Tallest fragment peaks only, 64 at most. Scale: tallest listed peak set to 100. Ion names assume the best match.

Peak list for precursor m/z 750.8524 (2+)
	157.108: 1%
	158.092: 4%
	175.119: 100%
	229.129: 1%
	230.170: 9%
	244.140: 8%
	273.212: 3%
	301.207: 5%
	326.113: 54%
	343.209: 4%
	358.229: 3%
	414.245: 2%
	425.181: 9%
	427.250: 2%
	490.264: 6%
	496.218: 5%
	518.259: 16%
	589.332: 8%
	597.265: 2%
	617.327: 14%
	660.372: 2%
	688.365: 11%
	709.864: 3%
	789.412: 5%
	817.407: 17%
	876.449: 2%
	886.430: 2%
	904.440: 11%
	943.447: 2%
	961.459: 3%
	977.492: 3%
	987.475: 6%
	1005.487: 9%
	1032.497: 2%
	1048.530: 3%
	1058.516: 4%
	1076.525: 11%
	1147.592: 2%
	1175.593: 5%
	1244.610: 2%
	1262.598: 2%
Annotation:
175.119,y1+ +R
326.113,y2+ +C(triox)
425.181,y3+ +V
496.218,y4+ +A
597.265,y5+ +T
301.207,b1+ +(tmt)-A
358.229,b2+ +G
518.259,b3+ +C(cam)
617.327,b4+ +V
688.365,b5+ +A
817.407,b6+ +E
904.440,b7+ +S
1005.487,b8+ +T
1076.525,b9+ +A
1175.593,b10+ +V
157.108,y1-H2O+
158.092,y1-NH3+
886.430,b7-H2O+
987.475,b8-H2O+
1058.516,b9-H2O+
273.212,a1+
490.264,a3+
589.332,a4+
660.372,a5+
789.412,a6+
876.449,a7+
977.492,a8+
1048.530,a9+
1147.592,a10+
230.170,cleaved tag
Proposed sequence: (tmt)-AGC(cam)VAESTAVC(triox)R
Match probability: 0.90
Monoisotopic mass: 1499.6911 Da
Cleavages seen: 11 of 11
Protein: IgGFc-binding protein (FCGBP, Q9Y6R7)
Precursor neutral mass: 1499.690 Da

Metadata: Sample from Homo sapiens. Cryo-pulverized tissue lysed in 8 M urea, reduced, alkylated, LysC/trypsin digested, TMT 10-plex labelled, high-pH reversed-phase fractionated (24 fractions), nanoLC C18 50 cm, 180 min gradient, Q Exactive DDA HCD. The sample: material: lung tissue; clinical group: never-smoker lung adenocarcinoma without EGFR or ALK alteration; extract: tryptic peptides, high-pH reversed-phase fraction, global proteome; fraction: 10. Protease for the digest: trypsin. Instrument and fragmentation method: Q Exactive, HCD.